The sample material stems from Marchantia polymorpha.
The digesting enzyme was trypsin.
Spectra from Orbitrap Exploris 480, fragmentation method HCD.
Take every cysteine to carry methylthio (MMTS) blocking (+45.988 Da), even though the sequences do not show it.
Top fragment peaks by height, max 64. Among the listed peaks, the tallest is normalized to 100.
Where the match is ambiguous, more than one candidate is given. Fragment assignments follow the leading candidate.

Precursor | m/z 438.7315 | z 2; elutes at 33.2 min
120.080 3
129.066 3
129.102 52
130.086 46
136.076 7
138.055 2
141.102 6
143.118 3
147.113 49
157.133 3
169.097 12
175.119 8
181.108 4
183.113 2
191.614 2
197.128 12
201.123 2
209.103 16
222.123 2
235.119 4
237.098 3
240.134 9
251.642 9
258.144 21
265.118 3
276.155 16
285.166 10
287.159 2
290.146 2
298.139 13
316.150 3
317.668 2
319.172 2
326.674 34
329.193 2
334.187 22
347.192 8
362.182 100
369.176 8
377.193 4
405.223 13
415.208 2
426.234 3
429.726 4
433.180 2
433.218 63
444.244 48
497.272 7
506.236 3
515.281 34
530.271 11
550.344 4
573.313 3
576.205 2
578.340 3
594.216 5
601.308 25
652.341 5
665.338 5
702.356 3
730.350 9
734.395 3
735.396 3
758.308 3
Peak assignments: {"y1": 147.113, "y2": 276.155, "y3": 347.192, "y4": 444.244, "y5": 515.281, "y5^2": 258.144, "y6": 652.341, "y6^2": 326.674, "b3": 362.182, "b4": 433.218, "b5": 530.271, "b6": 601.308, "b7": 730.350, "y1-18": 129.102, "y1-17": 130.086, "y4-18": 426.234, "y5-18": 497.272, "y6-18^2": 317.668, "b4-18": 415.208, "a2": 197.128, "a3": 334.187, "a4": 405.223, "a6": 573.313, "a7": 702.356, "p-18^2": 429.726, "internal AP-28": 141.102, "internal AP": 169.097, "internal HA-28": 181.108, "internal HA": 209.103, "internal APA": 240.134, "internal PAE": 298.139, "internal APAE": 369.176, "internal HAPA": 377.193}
ID: [-17.0265]-QIHAPAEK
How sure: almost certain, 99%
Alternative assignments: none close
Formula: C39H61N11O12
Bond coverage: 6 of 7
Measured neutral mass: 875.448 Da